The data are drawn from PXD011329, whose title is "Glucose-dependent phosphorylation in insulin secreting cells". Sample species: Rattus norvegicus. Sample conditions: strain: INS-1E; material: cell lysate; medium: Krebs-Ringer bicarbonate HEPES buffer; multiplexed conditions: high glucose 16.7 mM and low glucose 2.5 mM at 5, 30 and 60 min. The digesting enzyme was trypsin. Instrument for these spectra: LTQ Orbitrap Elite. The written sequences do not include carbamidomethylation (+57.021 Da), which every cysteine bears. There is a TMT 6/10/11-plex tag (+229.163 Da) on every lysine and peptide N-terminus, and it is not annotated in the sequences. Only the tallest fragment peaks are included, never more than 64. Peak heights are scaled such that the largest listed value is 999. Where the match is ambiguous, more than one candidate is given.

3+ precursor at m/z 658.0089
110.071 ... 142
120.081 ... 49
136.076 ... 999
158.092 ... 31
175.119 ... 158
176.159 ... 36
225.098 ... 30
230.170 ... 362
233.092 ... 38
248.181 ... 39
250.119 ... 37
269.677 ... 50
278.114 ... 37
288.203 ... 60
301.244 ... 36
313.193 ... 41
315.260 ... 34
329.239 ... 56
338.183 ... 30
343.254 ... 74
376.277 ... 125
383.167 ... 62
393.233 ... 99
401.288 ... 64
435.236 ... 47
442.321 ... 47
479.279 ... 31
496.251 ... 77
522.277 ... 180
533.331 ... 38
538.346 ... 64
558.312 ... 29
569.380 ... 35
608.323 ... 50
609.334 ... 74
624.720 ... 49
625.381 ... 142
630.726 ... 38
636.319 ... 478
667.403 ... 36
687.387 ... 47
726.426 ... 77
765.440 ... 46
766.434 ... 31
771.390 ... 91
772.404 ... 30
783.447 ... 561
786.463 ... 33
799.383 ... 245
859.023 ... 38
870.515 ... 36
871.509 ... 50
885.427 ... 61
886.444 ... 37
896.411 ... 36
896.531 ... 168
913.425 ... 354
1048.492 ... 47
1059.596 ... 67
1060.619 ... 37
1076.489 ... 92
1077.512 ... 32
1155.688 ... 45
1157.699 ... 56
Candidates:
#1 YENYNYLGTSHLLR (high, 99%)
PTMs: only the fixed ones | Molecular formula: C87[13C]4H135N22[15N]O26 | Mass error: -0.2 ppm | Share of listed intensity explained: 77% | Bond coverage: 13 of 13 | Protein match: Cytochrome b-c1 complex subunit 2, mitochondrial (Uqcrc2, P32551) | Residues: 70-83 | Species: Rattus norvegicus
What each peak is: 110.071 Imm-H | 136.076 Imm-Y | 158.092 y(1)-NH3 | 175.119 y(1) | 225.098 internal SH | 230.170 tag ion | 250.119 internal NY-CO | 269.677 y(4)++ | 278.114 internal NY | 288.203 y(2) | 313.193 y(5)++ | 338.183 internal SHL | 383.167 internal GTSH | 393.233 b(1) | 401.288 y(3) | 522.277 b(2) | 538.346 y(4) | 608.323 a(3) | 625.381 y(5) | 636.319 b(3) | 726.426 y(6) | 765.440 y(7)-H2O | 771.390 a(4) | 783.447 y(7) | 799.383 b(4) | 885.427 a(5) | 896.531 y(8) | 913.425 b(5) | 1048.492 a(6) | 1059.596 y(9) | 1076.489 b(6)